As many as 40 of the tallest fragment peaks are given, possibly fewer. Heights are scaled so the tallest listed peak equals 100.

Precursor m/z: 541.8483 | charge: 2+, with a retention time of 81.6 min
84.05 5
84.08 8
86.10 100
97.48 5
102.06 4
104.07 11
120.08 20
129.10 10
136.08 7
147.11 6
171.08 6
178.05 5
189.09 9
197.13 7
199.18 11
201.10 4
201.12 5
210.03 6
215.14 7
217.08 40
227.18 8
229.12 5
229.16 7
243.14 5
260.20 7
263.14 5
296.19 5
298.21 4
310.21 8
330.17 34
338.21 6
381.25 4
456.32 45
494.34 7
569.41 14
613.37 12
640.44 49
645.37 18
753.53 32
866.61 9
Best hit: TDLLAIPVIK 0.99
Modifications: none; Calculated mass: 1081.6747 Da; Cleavages seen: 7 of 9; Measured neutral mass: 1081.682 Da; Termini: one end was not made by the enzyme; Order not shown by the fragments: T1-D2, P7-V8
What each peak is: 86.10 [Imm-L/I] | 640.44 [y(6)] | 456.32 [y(4)] | 217.08 [b(2)] | 330.17 [b(3)] | 753.53 [y(7)] | 569.41 [y(5)] | 199.18 [internal LL-CO] | 129.10 [y(1)-H2O] | 866.61 [y(8)] | 189.09 [a(2)] | 227.18 [internal LL] | 310.21 [internal IPV] | 84.08 [Imm-K-NH3] | 260.20 [y(2)] | 197.13 [internal PV] | 147.11 [y(1)] | 201.12 [internal DL-CO] | 229.12 [internal DL] | 381.25 [internal AIPV] | 298.21 [internal LLA]

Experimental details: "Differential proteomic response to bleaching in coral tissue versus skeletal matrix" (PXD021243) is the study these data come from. Inner skeleton pieces sonicated in urea/bicarbonate, reduced with TCEP, alkylated with iodoacetamide, trypsin digested, desalted on spin columns; label-free nanoLC-MS/MS on a fused silica capillary column with Q Exactive Plus. The sample: organism: Montipora capitata; material: skeletal matrix; treatment: non-bleached. Cleaved with trypsin. Fragmented by HCD.